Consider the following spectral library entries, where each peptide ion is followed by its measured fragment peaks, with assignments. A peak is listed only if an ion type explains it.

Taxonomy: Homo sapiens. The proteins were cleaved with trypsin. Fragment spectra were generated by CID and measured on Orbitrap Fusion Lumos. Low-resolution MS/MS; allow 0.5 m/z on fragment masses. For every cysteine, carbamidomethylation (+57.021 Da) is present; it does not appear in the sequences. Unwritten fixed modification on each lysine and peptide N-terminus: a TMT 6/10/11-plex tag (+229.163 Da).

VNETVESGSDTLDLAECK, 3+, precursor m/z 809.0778
329.19	3	b(1)
376.31	22	y(1)
536.30	70	y(2)
537.26	3	y(2) isotope
539.38	3	y(7)^2+
566.75	3	b(9)^2+
572.30	4	b(3)
665.42	100	y(3)
666.32	7	y(3) isotope
673.39	6	b(4)
674.90	33	b(11)^2+
718.39	6	y(4)-18
719.36	2	y(4)-18 isotope
722.42	52	b(12)-18^2+
731.34	11	b(12)^2+
736.37	63	y(4)
737.39	5	y(4) isotope
762.88	3	y(12)^2+
772.49	47	b(5)
773.42	5	b(5) isotope
779.97	20	b(13)-18^2+
788.77	15	b(13)^2+
836.52	16	b(14)-18^2+
845.49	71	b(14)^2+
849.48	16	y(5)
872.00	17	b(15)-18^2+
881.03	95	b(15)^2+
901.49	35	b(6)
902.38	5	b(6) isotope
927.57	2	y(15)^2+
936.46	8	b(16)-18^2+
945.55	32	b(16)^2+
964.46	37	y(6)
965.52	3	y(6) isotope
971.50	2	b(7)-17
988.50	13	b(7)
1025.51	12	b(17)^2+
1045.50	7	b(8)
1077.50	5	y(7)
1132.57	8	b(9)
1133.68	2	b(9) isotope
1178.59	2	y(8)
1247.55	7	b(10)
1248.44	2	b(10) isotope
1330.63	3	b(11)-18
1348.59	5	b(11)
1461.66	8	b(12)
1576.71	9	b(13)
Certainty: 0.99

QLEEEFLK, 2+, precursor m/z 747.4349
330.27	21	a(1)
358.19	57	b(1)
376.26	46	y(1)
443.37	9	a(2)
471.27	41	b(2)
489.37	36	y(2)
572.29	8	a(3)
600.33	65	b(3)
601.35	3	b(3) isotope
636.42	64	y(3)
701.41	5	a(4)
729.39	46	b(4)
730.41	2	b(4) isotope
738.64	81	parent-18^2+
765.39	43	y(4)
766.26	4	y(4) isotope
830.40	8	a(5)
858.47	65	b(5)
859.37	3	b(5) isotope
876.48	10	y(5)-18
894.50	66	y(5)
895.47	6	y(5) isotope
977.47	5	a(6)
1005.50	55	b(6)
1023.58	69	y(6)
1024.61	3	y(6) isotope
1090.57	5	a(7)
1118.58	51	b(7)
1119.50	4	b(7) isotope
1136.59	100	y(7)
1137.52	7	y(7) isotope
Certainty: 0.99